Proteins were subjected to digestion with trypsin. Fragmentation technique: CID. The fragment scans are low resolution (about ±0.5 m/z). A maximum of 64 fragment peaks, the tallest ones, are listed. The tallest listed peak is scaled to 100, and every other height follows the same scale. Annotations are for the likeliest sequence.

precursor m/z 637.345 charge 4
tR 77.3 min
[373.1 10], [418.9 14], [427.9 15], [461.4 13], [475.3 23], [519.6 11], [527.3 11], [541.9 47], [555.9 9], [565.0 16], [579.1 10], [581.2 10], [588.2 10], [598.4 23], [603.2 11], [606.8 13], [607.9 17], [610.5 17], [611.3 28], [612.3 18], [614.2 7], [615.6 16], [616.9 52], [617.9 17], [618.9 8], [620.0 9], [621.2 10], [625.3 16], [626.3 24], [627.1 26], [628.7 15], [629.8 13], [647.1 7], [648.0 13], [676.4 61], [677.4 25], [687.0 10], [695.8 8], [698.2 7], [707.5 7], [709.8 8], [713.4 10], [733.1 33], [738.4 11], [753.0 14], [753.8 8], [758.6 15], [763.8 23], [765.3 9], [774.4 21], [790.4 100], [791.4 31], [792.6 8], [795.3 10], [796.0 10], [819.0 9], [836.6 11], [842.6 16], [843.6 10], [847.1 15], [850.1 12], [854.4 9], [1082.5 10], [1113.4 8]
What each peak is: y3 +PEK (373.1), y11(2+) (648.0), y12(2+) +G (676.4), y13(2+) +L (733.1), y14(2+) +D (790.4), y15(2+) +I (847.1), b4 (527.3), b7 +PET (854.4), b7(2+) (427.9), b9 +ID (1082.5), b9(2+) (541.9), b11(2+) +LG (627.1), b13-H2O(2+) (709.8), b10(2+) or y5-H2O (598.4)
Match: [Carbamidomethyl]-SIRLPETIDLGALYLSMKDPEK, 0.55